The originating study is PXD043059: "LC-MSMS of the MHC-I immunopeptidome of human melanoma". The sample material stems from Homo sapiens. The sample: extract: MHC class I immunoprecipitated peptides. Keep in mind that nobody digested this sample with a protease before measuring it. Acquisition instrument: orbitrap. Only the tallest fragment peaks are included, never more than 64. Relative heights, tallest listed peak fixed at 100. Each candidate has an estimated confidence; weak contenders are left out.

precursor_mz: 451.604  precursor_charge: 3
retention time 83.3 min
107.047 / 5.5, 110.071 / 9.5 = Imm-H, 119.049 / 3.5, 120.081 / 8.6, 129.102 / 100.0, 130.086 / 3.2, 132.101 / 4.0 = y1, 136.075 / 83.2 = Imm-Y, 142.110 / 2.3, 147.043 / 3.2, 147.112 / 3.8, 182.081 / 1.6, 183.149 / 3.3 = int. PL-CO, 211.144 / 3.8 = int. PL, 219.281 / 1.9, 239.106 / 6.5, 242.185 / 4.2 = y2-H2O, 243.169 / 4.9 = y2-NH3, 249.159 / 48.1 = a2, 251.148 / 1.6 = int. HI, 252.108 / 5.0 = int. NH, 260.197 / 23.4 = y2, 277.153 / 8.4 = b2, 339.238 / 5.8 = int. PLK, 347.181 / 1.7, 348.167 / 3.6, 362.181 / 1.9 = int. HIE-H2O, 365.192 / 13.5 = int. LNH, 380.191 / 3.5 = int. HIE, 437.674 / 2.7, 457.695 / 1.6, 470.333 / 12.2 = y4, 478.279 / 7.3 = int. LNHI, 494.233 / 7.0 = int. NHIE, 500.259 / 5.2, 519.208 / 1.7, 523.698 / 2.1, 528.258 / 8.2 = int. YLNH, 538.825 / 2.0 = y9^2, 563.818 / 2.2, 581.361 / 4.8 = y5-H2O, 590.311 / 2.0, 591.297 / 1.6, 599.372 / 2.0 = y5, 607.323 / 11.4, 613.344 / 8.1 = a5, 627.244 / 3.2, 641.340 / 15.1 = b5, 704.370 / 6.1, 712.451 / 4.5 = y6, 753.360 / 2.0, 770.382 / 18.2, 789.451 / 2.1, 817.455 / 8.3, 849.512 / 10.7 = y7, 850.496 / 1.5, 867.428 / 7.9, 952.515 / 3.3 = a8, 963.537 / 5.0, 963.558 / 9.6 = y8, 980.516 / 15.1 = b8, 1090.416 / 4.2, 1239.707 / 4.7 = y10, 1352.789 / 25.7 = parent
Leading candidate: IYLNHIEPLKI (99%)
Molecular formula: C65H105N15O16
Matched intensity: 61%
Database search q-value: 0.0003
From protein: Thymidylate synthase (TYMS, P04818)
Organism: Homo sapiens